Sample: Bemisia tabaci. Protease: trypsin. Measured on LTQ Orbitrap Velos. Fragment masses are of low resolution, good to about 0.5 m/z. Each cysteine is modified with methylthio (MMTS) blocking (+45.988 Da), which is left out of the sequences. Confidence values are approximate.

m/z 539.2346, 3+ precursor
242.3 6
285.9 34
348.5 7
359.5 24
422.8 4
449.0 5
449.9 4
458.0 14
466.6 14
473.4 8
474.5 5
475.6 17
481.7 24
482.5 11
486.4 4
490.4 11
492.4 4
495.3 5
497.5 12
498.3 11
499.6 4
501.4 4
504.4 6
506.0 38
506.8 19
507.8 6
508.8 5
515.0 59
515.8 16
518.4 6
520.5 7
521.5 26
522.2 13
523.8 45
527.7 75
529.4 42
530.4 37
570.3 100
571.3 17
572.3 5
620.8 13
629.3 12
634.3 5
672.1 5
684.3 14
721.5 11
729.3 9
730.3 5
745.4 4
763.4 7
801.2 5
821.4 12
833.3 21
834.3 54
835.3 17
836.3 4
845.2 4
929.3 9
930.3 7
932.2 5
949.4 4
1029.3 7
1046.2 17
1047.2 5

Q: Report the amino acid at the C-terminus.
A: R = arginine.

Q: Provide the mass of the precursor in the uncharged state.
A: With 1.00728 as the proton mass, (m/z − 1.00728) × 3 = 1614.682 Da.

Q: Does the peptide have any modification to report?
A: No, none to report.

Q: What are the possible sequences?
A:
#1 SSSSHMNNSNPNPSR (confidence 99%)

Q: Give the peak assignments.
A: 473.4 is y4; 570.3 is y5; 285.9 is y5++; 684.3 is y6; 634.3 is y11++; 845.2 is b8; 932.2 is b9; 466.6 is b9++; 1046.2 is b10; 523.8 is b10++; 629.3 is b12++; 721.5 is y13++ or b14++; 571.3 is y5 M+1; 1047.2 is b10 M+1

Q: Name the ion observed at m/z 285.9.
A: Peak at m/z 285.9, assigned y5++: the last 5 residues (PNPSR), charge 2+.

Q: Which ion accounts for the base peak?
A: The ion y5 gives the peak at m/z 570.3; it corresponds to the last 5 residues (PNPSR), charge 1+.